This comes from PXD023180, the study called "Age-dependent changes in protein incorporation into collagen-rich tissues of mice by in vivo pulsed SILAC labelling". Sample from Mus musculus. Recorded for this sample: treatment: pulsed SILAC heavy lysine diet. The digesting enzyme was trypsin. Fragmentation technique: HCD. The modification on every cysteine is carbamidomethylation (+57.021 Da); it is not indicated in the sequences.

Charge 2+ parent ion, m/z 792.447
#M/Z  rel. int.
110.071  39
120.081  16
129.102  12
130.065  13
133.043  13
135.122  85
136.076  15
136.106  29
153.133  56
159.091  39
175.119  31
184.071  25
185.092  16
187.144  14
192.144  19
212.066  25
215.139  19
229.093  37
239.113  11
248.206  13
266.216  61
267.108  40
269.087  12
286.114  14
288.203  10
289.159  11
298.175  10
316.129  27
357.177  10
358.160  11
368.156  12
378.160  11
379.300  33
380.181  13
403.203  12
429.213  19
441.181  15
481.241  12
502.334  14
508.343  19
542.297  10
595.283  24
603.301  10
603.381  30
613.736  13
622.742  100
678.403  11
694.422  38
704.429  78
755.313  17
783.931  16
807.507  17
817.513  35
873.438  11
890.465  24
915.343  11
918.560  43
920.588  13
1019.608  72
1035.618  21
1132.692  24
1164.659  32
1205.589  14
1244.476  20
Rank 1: NNGK[Label:13C(6)]EDLIWEILK[Label:13C(6)] (secure)
Mods: a heavy SILAC label on K4 and a heavy SILAC label on K13; Chemical formula: C59[13C]12H114N18O22; Theoretical neutral mass: 1582.8758 Da; Intensity explained: 43%; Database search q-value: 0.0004; From protein: Serotransferrin (Tf, Q921I1); Residues: 275-287; Species: Mus musculus; Observed mass: 1582.879 Da; Residues whose order the peaks leave open: none
Peak assignments: y1+ 153.13, y2+ 266.22, y3+ 379.30, y4+ 508.34, y5+ 694.42, y6+ 807.51, y7+ 920.59, y8+ 1035.62, y9+ 1164.66, y11++ 678.40, b2+ 229.09, b3+ 286.11, b8+ 890.47, b10+ 1205.59, b10++ 603.30, y1-H2O+ 135.12, y1-NH3+ 136.11, y2-H2O+ 248.21, b2-NH3+ 212.07, b3-NH3+ 269.09, b4-NH3+ 403.20, b8-NH3+ 873.44, precursor-NH3++ 783.93, internal EDL 358.16, internal IWE 429.21, internal LIWE 542.30, imm(W) 159.09